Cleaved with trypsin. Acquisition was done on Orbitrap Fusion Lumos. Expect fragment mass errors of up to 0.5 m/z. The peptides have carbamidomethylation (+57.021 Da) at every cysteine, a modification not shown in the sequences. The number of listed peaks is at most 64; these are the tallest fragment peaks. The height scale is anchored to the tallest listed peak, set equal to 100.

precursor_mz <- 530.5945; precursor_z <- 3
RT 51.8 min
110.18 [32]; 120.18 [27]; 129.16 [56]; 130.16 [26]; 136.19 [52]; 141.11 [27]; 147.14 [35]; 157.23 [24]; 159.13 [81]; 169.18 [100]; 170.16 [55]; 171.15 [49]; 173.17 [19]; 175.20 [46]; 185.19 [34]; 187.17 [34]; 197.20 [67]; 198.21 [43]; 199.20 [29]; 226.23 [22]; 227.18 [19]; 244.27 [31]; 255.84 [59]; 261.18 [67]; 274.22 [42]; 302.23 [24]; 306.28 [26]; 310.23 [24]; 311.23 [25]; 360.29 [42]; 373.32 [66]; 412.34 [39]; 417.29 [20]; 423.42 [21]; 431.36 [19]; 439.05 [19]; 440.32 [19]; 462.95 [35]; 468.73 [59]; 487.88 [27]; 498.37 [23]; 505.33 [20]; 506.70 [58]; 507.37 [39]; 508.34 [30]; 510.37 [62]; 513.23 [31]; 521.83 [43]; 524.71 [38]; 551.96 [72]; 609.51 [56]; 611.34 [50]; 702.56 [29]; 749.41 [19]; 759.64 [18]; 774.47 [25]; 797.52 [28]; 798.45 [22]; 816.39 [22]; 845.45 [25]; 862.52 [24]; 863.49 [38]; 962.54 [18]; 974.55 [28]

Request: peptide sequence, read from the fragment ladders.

Converting the precursor at m/z 530.5945 (3+) to neutral mass gives 1588.762 Da.

From a start of water plus a proton (19.018), the y ions read from the C-terminal end:
y1 175.20: +156.18 = R
y2 274.22: +99.02 = V
y3 373.32: +99.10 = V
y4 510.37: +137.05 = H
y5 611.34: +100.97 = T
y6 774.47: +163.13 = Y
y7 845.45: +70.98 = A
y8 974.55: +129.10 = E
The whole peptide (MH+) lies 615.22 above the last y ion, matching a gap that this step does not resolve

b ions: N-terminus first, starting mass one proton (1.007):
b ion 187.17: +186.16 = maybe W, or A + D, or E + G, or S + V; order not shown
b ion 816.39: +629.22 = a gap that this step does not resolve

Between the cleavages of b 187.17 and y 974.55, by the precursor mass: 429.06 = a gap that this step does not resolve

The steps fix [gap 186.16][gap 429.06]EAYTHVVR, where a mass stands for residues that they leave open.

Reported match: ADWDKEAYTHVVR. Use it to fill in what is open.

186.16: AD, 186.064 by calculation
429.06: WDK, 429.201 by calculation
Peptide mass: 1588.763 Da (calculated).

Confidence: secure
Peak assignments:
immonium H: 110.18
immonium Y: 136.19
y(1)-H2O: 157.23
immonium W: 159.13
y(1): 175.20
b(2): 187.17
y(4)^2: 255.84
y(2): 274.22
y(5)^2: 306.28
y(3): 373.32
y(7)^2: 423.42
y(11)^3: 468.73
y(8)^2: 487.88
y(4): 510.37
precursor-H2O^3: 524.71
y(9)^2: 551.96
y(10)^2 or b(10)^2: 609.51
y(5): 611.34
y(11)^2: 702.56
y(6): 774.47
b(7): 816.39
y(7): 845.45
y(8): 974.55